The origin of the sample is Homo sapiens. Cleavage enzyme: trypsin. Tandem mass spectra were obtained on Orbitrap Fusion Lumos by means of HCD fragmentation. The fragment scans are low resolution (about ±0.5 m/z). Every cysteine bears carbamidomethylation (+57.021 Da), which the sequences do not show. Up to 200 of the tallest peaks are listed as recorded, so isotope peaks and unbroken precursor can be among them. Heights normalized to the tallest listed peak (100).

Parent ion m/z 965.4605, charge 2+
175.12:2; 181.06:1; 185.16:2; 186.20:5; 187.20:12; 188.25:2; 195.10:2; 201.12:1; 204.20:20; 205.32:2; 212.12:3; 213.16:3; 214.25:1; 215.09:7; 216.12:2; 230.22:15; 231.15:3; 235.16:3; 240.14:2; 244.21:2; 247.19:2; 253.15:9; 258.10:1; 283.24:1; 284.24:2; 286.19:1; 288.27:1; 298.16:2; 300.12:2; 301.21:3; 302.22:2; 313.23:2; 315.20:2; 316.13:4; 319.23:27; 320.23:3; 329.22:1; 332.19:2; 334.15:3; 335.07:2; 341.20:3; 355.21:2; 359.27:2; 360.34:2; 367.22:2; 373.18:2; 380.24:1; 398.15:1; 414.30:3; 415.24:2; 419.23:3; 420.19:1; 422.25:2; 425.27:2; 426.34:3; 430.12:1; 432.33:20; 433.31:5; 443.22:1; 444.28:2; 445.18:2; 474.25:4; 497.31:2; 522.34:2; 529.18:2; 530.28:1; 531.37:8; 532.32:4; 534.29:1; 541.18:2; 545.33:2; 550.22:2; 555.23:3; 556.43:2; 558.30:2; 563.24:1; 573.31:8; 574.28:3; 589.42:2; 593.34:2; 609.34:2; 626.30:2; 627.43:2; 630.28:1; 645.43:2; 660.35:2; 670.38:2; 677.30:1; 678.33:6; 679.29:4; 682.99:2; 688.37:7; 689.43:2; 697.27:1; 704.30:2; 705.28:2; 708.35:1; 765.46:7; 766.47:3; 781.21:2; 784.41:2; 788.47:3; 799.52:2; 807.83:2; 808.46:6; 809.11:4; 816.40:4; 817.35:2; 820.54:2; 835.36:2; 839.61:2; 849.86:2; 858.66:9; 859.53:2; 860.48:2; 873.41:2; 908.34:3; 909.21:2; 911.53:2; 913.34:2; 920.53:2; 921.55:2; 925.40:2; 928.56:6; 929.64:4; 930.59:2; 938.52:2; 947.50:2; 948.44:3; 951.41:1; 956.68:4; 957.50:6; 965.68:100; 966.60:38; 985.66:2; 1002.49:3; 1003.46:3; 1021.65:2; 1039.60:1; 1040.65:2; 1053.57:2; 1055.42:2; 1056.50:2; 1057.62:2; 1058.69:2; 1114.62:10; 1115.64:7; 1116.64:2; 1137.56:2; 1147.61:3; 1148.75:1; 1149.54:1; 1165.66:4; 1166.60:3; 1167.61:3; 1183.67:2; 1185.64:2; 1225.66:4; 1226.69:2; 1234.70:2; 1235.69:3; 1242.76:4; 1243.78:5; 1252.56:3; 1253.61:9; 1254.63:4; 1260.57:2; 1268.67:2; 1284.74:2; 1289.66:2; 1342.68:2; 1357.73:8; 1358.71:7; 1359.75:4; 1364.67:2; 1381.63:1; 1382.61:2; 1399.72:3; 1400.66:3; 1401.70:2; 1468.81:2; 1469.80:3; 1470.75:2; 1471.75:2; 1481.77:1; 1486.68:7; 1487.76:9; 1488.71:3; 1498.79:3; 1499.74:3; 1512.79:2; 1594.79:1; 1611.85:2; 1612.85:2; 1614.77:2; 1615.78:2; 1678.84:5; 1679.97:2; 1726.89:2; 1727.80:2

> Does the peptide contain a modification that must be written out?
The answer is no.

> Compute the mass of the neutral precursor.
With 1.00728 as the proton mass, (m/z − 1.00728) × 2 = 1928.906 Da.

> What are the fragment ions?
- y3, 319.23
- y2, 204.20
- y4, 432.33
- a2, 187.20
- y10, 1114.62
- y15²⁺, 858.66
- y5, 531.37
- y12, 1357.73
- b5, 573.31
- y13, 1486.68
- b6, 688.37
- y7, 765.46
- y12+i, 1358.71
- y10+i, 1115.64
- b2, 215.09
- y6, 678.33
- y8, 928.56
- y2-H2O, 186.20
- y4+i, 433.31
- y11, 1242.76
- prec-H2O²⁺, 956.68
- b3, 316.13
- y11-NH3, 1225.66
- y5+i, 532.32
- b10, 1165.66
- y6+i, 679.29
- b7, 816.40
- y8+i, 929.64
- b5+i, 574.28
- b10+i, 1166.60
- y3-H2O, 301.21
- b11, 1252.56
- y4-H2O, 414.30
- b9, 1002.49
- b10-H2O, 1147.61
- y7+i, 766.47
- b13, 1498.79
- b12, 1399.72
- b13+i, 1499.74
- b4-H2O, 426.34
- a7, 788.47
- b12+i, 1400.66
- y14, 1614.77
- b6+i, 689.43
- y11-NH3+i, 1226.69
- b15+i, 1727.80
- b15, 1726.89
- b12-NH3, 1382.61
- y14+i, 1615.78
- b4, 444.28
- y13-H2O, 1468.81
- a5, 545.33
- b8, 873.41
- b3-H2O, 298.16
- b7+i, 817.35
- b6-H2O, 670.38
- a10, 1137.56
- y8-NH3, 911.53
- b14, 1611.85
- b12-H2O, 1381.63
- y9-H2O, 1039.60
- a3, 288.27
- b10-H2O+i, 1148.75
- b14-NH3, 1594.79
- b13-NH3, 1481.77

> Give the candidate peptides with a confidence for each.
DVTKEDQGEYSFVIDGK
Posterior probability: 0.99
Alternative assignments: n/a

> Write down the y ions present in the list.
y2, y3, y4, y5, y6, y7, y8, y10, y11, y12, y13, y14 and y15.

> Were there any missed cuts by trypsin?
1 skipped, after K4.

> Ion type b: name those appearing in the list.
b2, b3, b4, b5, b6, b7, b8, b9, b10, b11, b12, b13, b14 and b15.

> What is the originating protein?
Titin (TTN, Q8WZ42), residues 2327 to 2343.